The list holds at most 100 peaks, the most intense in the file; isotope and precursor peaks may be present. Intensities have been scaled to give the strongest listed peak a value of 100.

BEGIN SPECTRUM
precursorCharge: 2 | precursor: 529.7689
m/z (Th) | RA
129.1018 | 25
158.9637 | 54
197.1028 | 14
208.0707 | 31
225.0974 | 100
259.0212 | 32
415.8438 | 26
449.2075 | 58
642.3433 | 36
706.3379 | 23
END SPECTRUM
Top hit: SHKPLDM(+15.99)SK (confidence 0.90)
Formula: C44H75N13O15S
Calculated mass: 1057.5226 Da
Precursor error: +0.6 ppm
Cleavages seen: 2 of 8
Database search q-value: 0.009
Explained peaks: 706.34 y6, 225.10 b2, 129.10 y1-H2O, 642.34 y6-CH4SO, 197.10 a2

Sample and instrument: The sample comes from Rattus norvegicus. Scent marks, urine or clitoral gland extracts diluted in 25 mM ammonium bicarbonate, in-solution trypsin digestion; nanoLC C18 (50 cm) 3-40% acetonitrile gradient, Q Exactive or Q Exactive HF, DDA top-10 HCD, label-free quantification. Conditions of this sample: method: nanoLC-MS/MS, data-dependent acquisition, label-free. Proteolysis was carried out with trypsin.